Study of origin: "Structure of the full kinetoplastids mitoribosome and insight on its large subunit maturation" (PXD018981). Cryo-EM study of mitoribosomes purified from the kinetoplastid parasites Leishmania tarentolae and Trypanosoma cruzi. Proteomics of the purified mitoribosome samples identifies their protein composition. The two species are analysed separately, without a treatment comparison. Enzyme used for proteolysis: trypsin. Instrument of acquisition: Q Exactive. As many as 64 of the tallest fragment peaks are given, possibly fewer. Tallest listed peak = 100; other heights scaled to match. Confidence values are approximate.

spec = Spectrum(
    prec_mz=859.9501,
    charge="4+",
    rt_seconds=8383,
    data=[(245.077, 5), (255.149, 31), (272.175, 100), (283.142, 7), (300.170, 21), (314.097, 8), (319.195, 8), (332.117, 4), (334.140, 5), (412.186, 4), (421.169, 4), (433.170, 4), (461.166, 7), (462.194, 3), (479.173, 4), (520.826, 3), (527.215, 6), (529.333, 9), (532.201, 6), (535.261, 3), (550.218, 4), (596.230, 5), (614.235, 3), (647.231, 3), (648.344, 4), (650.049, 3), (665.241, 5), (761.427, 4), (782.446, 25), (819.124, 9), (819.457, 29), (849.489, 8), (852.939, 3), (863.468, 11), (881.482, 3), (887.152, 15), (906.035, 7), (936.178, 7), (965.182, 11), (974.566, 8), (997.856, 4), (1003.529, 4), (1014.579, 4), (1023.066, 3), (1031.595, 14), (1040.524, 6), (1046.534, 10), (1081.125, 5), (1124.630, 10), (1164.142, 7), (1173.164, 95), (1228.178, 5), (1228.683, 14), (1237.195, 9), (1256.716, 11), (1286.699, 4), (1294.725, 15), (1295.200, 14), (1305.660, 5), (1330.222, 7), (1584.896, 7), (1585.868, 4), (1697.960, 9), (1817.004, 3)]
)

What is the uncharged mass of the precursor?
That works out to 3435.771 Da: (m/z − 1.00728) × 4.

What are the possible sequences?
WIEDSFADQPSVNHIINTLSEIERLPITAK, probability 99%

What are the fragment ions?
int(ED) 245.077 | a2+ 272.175 | b2+ 300.170 | y3+ 319.195 | int(FAD) 334.140 | int(DSFA) 421.169 | y9++ 520.826 | y5+ 529.333 | int(PSVNH) 535.261 | int(PSVNHI) 648.344 | y17+++ 650.049 | y21+++ 782.446 | y15++ 849.489 | y23+++ 863.468 | y24+++ 887.152 | y16++ 906.035 | y25+++ 936.178 | y26+++ 965.182 | y17++ 974.566 | y27+++ 1003.529 | y18-NH3++ 1023.066 | y18++ 1031.595 | y28+++ 1046.534 | y19++ 1081.125 | y20++ 1124.630 | y21-H2O++ 1164.142 | y21++ 1173.164 | y22-H2O++ 1228.178 | y22-NH3++ 1228.683 | y22++ 1237.195 | y11+ 1256.716 | y23++ 1294.725 | y24++ 1330.222 | y14+ 1584.896 | y15+ 1697.960

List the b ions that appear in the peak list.
b2.

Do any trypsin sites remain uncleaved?
1 altogether: after R24.